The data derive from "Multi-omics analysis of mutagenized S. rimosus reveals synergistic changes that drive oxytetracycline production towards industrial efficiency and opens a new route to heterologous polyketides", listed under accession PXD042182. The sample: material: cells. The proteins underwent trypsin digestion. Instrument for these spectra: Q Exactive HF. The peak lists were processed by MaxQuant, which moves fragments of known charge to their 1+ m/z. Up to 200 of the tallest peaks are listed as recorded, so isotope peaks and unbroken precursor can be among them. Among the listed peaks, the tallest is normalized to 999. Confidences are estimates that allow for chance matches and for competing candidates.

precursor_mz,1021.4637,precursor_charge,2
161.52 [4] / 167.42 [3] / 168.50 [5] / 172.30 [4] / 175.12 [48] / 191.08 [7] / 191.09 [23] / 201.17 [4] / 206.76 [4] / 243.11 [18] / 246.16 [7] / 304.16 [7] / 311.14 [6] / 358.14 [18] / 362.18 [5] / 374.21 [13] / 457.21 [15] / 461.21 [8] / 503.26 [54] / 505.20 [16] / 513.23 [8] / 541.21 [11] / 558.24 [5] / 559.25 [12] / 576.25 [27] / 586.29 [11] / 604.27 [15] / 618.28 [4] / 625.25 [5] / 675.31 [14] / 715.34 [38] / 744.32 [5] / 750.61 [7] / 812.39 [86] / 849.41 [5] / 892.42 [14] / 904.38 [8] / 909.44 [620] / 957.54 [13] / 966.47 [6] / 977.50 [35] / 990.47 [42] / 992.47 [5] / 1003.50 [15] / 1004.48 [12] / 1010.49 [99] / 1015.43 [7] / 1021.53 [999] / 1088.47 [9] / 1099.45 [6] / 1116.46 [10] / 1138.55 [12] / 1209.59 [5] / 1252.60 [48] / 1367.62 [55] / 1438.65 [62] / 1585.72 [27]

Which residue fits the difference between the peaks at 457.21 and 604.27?
Here the gap is 147.06, a match for phenylalanine (F) with its residue mass of 147.07.

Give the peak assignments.
175.12  y1
243.11  int NQ
246.16  y2
311.14  b4-H2O
358.14  int DNQ
374.21  y3
457.21  b5
503.26  y4
604.27  b6
618.28  y5
675.31  b7
715.34  y6
812.39  y7
892.42  y8-NH3
904.38  b9
909.44  y8
992.47  y9-H2O
1010.49  y9
1116.46  b11-NH3
1138.55  y10
1252.60  y11
1367.62  y12
1438.65  y13
1585.72  y14

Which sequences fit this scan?
  VDGGQFADNQTPPPDEQAR | 0.99

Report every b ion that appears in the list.
b5, b6, b7 and b9.

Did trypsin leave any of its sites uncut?
No.